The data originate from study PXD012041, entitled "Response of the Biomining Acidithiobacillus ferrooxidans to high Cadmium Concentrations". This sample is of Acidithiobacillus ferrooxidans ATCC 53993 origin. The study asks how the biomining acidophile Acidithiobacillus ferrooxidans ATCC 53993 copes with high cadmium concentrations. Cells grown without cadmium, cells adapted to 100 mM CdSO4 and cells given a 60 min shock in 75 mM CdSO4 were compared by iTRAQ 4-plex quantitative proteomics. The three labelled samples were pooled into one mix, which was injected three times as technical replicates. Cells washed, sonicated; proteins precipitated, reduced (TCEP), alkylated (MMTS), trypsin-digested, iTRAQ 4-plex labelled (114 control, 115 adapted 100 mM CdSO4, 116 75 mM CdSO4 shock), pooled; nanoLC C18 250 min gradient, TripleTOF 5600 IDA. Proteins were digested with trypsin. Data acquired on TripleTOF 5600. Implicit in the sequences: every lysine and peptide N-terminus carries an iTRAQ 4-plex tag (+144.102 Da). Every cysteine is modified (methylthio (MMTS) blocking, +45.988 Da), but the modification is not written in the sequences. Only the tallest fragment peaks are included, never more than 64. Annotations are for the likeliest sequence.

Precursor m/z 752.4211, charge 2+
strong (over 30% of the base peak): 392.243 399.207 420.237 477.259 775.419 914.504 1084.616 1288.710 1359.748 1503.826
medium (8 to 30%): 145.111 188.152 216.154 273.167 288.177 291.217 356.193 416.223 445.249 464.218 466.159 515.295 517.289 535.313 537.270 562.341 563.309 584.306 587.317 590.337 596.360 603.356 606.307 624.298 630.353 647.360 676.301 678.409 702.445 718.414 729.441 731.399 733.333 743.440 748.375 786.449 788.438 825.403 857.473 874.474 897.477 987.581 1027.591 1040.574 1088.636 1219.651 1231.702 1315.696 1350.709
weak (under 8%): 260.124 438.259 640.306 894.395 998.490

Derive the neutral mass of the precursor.
It is 1502.828 Da, since (m/z − 1.00728) × 2 gives that value.

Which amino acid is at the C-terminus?
Arginine, R.

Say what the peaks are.
188.152 a1
273.167 b2
392.243 a3
399.207 y4-NH3
416.223 y4
420.237 b3
477.259 b4
590.337 b5
630.353 y6
647.360 b6
718.414 b7
775.419 b8
786.449 y8
857.473 y9
874.474 b9
897.477 y10-NH3
914.504 y10
987.581 b10
1027.591 y11
1084.616 y12
1088.636 b11
1231.702 y13
1288.710 y14

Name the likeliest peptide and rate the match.
* AGFGLGAGVLTPGSR (almost certain, 99%)

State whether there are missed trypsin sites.
No missed cleavages.

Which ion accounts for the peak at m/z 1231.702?
It is y13 at m/z 1231.702: the last 13 residues (FGLGAGVLTPGSR), charge 1+.

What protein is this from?
Uncharacterized protein (DN052_10570, A0A2W1KNK9), residues 2 to 16.